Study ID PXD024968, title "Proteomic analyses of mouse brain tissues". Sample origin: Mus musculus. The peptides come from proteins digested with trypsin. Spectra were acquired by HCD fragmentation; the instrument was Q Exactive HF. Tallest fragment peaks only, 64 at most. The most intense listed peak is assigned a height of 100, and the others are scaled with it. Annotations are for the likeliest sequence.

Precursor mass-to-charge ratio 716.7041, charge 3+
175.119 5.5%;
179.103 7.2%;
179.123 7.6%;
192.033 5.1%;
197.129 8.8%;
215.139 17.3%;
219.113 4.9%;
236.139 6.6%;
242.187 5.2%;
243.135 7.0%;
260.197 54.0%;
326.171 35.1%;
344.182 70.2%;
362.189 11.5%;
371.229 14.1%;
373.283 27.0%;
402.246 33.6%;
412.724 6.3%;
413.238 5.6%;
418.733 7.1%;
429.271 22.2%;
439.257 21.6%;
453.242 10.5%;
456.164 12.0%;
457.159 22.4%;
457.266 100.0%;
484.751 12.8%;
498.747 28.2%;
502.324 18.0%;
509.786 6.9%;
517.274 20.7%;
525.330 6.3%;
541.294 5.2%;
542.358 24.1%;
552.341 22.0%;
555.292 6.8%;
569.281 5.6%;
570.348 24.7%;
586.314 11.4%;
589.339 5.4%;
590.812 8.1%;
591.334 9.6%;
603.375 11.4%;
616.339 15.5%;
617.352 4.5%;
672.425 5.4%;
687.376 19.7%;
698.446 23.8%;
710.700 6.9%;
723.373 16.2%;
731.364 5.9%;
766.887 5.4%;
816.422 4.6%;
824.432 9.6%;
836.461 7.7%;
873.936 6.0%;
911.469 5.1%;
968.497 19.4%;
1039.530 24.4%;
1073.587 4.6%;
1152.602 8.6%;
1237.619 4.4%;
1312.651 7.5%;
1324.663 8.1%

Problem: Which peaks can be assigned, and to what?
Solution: 175.12 = y1 +R, 402.25 = y4 +GVA, 517.27 = y5 +N[Deamidated], 616.34 = y6 +V, 687.38 = y7 +A, 824.43 = y8 +H, 412.72 = y8²⁺, 911.47 = y9 +S, 968.50 = y10 +G, 484.75 = y10²⁺, 1039.53 = y11 +A, 1152.60 = y12 +I, 1312.65 = y13 +C[Carbamidomethyl], 586.31 = b5, 723.37 = b6 +H, 362.19 = b6²⁺, 836.46 = b7 +L, 418.73 = b7²⁺, 498.75 = b8²⁺ +C[Carbamidomethyl], 555.29 = b9²⁺ +I, 590.81 = b10²⁺ +A, 1237.62 = b11 +G, 1324.66 = b12 +S, 731.36 = b13²⁺ +H, 766.89 = b14²⁺ +A, 816.42 = b15²⁺ +V, 873.94 = b16²⁺ +N[Deamidated], 569.28 = b5-NH3, 710.70 = parent-H2O³⁺

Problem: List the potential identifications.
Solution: RINMAHLC[Carbamidomethyl]IAGSHAVN[Deamidated]GVAR [0.99]